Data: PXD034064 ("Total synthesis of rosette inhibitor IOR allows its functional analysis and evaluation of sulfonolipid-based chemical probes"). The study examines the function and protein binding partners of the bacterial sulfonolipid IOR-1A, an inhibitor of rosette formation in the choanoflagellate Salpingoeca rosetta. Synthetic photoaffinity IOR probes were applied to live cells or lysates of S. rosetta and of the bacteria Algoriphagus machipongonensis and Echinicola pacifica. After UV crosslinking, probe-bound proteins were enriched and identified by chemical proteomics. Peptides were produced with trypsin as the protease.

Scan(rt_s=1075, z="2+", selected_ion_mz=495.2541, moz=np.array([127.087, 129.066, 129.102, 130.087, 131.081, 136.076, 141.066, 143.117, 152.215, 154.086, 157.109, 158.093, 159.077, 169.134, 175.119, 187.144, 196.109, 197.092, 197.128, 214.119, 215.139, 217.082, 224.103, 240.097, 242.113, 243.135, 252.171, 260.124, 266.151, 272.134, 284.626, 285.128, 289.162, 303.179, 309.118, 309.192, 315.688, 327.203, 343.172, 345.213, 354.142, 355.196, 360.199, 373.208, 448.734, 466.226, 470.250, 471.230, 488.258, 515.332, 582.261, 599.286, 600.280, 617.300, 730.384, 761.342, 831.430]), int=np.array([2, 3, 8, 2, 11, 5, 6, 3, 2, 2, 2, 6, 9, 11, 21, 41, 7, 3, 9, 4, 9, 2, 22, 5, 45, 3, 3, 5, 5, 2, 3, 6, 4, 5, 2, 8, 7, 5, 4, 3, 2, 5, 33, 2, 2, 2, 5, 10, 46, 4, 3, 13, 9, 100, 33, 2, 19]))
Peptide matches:
1. GTTIEQGGAR: 0.99
Modifications: none
Elemental formula: C39H68N14O16
Source protein: Multifunctional fusion protein (fabZ, A0A918PYL0)
Protein's organism: Echinicola pacifica
Order taken from the database: G1-T2, G8-A9
Fragment matches: int. GA at 129.066 | a(2) at 131.081 | b(2)-H2O at 141.066 | y(1)-H2O at 157.109 | y(1)-NH3 at 158.093 | b(2) at 159.077 | y(1) at 175.119 | int. TI-CO at 187.144 | int. TI-H2O at 197.128 | int. TI at 215.139 | b(3)-H2O at 242.113 | int. IE at 243.135 | b(3) at 260.124 | y(3) at 303.179 | y(4)-NH3 at 343.172 | a(4) at 345.213 | b(4)-H2O at 355.196 | y(4) at 360.199 | b(4) at 373.208 | y(5)-NH3 at 471.230 | y(5) at 488.258 | y(6)-H2O at 599.286 | y(6)-NH3 at 600.280 | y(6) at 617.300 | y(7) at 730.384 | y(8) at 831.430